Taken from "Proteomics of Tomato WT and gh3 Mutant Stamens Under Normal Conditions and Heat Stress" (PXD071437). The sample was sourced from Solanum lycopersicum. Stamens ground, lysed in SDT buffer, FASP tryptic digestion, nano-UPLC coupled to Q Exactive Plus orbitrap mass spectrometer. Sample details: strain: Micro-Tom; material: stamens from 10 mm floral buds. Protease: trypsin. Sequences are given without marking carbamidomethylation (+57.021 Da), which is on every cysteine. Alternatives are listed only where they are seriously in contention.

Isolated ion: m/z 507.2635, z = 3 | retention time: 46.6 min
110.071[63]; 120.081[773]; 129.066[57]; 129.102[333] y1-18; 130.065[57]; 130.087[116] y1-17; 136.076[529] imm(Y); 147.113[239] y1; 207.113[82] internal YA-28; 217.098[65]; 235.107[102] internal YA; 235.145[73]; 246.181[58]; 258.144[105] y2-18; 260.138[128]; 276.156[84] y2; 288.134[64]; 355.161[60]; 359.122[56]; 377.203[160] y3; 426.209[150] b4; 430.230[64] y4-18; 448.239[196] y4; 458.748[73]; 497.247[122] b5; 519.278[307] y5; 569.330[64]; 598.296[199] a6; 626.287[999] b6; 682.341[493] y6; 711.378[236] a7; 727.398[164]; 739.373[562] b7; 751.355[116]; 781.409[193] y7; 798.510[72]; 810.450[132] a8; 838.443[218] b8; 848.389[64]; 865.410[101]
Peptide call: RPGDAEIVYAATEK
Confidence: confident
Modifications: none
Theoretical neutral mass: 1518.7678 Da
Backbone bonds with an ion: 10 of 13
Neutral mass: 1518.769 Da
Order taken from the database: R1-D4